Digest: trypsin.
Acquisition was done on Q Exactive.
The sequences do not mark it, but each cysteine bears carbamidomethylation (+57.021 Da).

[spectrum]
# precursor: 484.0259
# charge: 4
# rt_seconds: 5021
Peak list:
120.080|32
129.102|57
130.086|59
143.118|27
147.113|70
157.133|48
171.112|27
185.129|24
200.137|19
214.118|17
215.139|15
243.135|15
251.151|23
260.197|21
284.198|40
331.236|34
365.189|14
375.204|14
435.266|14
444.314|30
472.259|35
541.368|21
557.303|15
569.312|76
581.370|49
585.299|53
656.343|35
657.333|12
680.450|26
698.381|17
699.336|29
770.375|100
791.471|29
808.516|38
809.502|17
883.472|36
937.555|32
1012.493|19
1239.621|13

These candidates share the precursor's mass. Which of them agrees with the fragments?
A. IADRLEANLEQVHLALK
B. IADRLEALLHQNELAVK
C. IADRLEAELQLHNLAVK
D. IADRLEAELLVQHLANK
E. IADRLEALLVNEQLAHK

Choice A (IADRLEANLEQVHLALK). b and y ions matched to peaks: 11 for A, 3 for B, 3 for C, 3 for D and 3 for E.

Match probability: 0.99
Interpreted peaks:
129.102	y1-H2O
130.086	y1-NH3
147.113	y1
157.133	a2
185.129	b2
215.139	internal LE-CO
243.135	internal LE
251.151	internal HL
260.197	y2
331.236	y3
444.314	y4
581.370	y5
680.450	y6
698.381	b6
791.471	y7-NH3
808.516	y7
883.472	b8
937.555	y8